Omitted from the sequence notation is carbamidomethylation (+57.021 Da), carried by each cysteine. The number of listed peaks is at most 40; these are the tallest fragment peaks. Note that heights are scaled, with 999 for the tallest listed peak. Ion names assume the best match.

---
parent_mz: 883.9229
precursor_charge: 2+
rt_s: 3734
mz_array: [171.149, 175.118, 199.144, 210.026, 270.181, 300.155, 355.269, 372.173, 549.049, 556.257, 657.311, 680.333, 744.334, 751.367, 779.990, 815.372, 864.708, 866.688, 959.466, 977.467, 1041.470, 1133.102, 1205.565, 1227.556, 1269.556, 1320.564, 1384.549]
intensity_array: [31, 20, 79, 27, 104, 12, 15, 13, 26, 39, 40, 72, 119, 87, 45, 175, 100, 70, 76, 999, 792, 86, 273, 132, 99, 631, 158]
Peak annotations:
y1 +R 175.118
y4 +SFM(ox) 556.257
y5 +T 657.311
y6 +S 744.334
y7 +A 815.372
y9 +PE 1041.470
y11 +NN 1269.556
b2 +VV 199.144
b3 +A 270.181
y6-64 680.333
y9-64 977.467
a2 171.149
int AID 300.155
Putative peptide: VVAIDNNPEASTSFM(ox)R
Estimated confidence: 0.99
Close rivals: n/a
PTMs: oxidation on M15 | Formula: C74H119N21O27S | Precursor error: +0.4 ppm | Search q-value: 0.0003 | Protein match: SEC7 domain-containing protein (CHLRE_09g390319v5, A0A2K3DE29) | Position in protein: 1651-1666 | Measured neutral mass: 1765.831 Da

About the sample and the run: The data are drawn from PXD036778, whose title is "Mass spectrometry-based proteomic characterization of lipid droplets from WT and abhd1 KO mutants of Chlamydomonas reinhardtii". The origin of the sample is Chlamydomonas reinhardtii. Recorded for this sample: material: isolated lipid droplets; treatment: nitrogen starvation; genotype: wild type. The digestion used trypsin. MS used: Q Exactive HF.